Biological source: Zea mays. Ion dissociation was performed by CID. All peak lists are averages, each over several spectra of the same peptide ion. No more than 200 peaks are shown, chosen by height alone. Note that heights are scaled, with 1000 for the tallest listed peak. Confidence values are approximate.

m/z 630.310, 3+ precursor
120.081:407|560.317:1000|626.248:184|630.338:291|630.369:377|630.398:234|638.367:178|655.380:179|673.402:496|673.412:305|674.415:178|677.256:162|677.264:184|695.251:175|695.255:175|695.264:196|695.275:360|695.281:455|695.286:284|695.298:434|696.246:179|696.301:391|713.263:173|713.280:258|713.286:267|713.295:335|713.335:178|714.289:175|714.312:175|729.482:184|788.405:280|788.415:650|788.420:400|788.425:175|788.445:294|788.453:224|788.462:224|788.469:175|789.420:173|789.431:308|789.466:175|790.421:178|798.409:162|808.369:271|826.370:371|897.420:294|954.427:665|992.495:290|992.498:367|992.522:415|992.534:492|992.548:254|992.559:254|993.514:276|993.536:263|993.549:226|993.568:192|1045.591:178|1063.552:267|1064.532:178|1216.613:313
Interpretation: HGENTSSLAGFDIQTVGR, probability 90%
Modifications: none
Formula: C79H125N25O29
Intensity explained: 33%
Bonds covered: 8 of 17
Labelled peaks: 120.081 imm(F); 560.317 y5; 626.248 b6; 655.380 y6-H2O; 673.402 y6; 674.415 y6 M+1; 695.275 b7-H2O; 713.286 b7; 714.289 b7 M+1; 788.425 y7; 808.369 b8-H2O; 826.370 b8; 897.420 b9; 954.427 b10; 992.522 y9; 1063.552 y10